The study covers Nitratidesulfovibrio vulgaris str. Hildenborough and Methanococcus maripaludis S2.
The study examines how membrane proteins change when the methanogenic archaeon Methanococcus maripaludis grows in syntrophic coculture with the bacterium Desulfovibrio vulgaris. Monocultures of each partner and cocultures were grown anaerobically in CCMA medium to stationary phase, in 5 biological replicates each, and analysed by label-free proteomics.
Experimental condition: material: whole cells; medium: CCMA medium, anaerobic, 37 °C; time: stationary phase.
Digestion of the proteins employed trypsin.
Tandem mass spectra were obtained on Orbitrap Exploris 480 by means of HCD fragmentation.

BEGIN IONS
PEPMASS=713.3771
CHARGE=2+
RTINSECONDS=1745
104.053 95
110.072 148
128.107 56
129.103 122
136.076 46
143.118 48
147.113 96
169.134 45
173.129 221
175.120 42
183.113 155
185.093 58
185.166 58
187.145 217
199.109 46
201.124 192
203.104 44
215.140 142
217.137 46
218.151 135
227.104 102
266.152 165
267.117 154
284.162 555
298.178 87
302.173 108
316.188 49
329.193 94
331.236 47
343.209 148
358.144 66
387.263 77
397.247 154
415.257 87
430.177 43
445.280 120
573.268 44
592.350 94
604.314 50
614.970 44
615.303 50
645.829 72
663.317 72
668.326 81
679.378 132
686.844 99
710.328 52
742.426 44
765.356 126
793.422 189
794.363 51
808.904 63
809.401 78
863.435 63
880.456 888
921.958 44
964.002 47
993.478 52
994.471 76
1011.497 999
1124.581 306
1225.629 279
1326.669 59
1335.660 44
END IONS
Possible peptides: {"VTTLMSNSFNIAK": 0.99}
Modifications: none
Molecular formula: C62H104N16O20S
Calculated monoisotopic mass: 1424.7334 Da
Precursor error: +4.4 ppm
Cleavages seen: 12 of 12
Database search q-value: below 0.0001
Observed mass: 1424.740 Da
Order not shown by the fragments: none
Peak labels: 104.053 immonium M | 129.103 y1-H2O | 147.113 y1 | 173.129 a2 | 183.113 b2-H2O | 185.093 internal TT-H2O | 187.145 internal TL-CO | 201.124 b2 | 203.104 internal TT | 215.140 internal TL | 218.151 y2 | 284.162 b3-H2O | 298.178 internal TTL-H2O | 302.173 b3 | 316.188 internal TTL | 331.236 y3 | 387.263 a4 | 397.247 b4-H2O | 415.257 b4 | 445.280 y4 | 592.350 y5 | 604.314 y11-H2O^2 | 679.378 y6 | 793.422 y7 | 863.435 y8-NH3 | 880.456 y8 | 993.478 y9-H2O | 994.471 y9-NH3 | 1011.497 y9 | 1124.581 y10 | 1225.629 y11 | 1326.669 y12
Probably mixed in: AVMQHIEAGLSVAAHPAAAMALHDDPAR [z=4] - 175.120 y1 | 343.209 y3 | 573.268 y5 | 710.328 y6 | 809.401 b7 | 1335.660 y13